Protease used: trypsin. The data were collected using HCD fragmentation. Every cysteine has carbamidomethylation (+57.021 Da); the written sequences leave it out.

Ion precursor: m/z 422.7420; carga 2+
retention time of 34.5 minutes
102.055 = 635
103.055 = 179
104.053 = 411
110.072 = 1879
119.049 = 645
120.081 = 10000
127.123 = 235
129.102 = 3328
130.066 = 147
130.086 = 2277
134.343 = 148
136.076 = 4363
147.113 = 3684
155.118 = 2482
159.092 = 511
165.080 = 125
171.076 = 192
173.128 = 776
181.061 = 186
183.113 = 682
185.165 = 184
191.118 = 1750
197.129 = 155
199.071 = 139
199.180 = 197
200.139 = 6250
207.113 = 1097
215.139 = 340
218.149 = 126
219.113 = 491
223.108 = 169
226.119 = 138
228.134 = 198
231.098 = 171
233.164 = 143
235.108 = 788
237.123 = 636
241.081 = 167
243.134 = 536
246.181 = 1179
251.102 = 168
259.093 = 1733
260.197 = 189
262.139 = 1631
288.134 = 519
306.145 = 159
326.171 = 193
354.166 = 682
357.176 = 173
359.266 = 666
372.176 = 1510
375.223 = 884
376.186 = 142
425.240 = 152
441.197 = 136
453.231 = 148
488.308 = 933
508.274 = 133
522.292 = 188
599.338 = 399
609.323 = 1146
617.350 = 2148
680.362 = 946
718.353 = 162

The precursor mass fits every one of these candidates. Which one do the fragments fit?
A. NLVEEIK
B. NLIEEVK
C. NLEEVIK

Best fit: C
Count the b and y ions that match: 4 for A, 5 for B and 7 for C.

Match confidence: good, 90%
Peak labels: y1 at 147.113, y2 at 260.197, y3 at 359.266, y4 at 488.308, y5 at 617.350, b2 at 228.134, b3 at 357.176, y1-H2O at 129.102, y1-NH3 at 130.086, y5-H2O at 599.338, b6-H2O at 680.362, a2 at 200.139, internal LEE-H2O at 354.166, internal LEE at 372.176, Imm-E at 102.055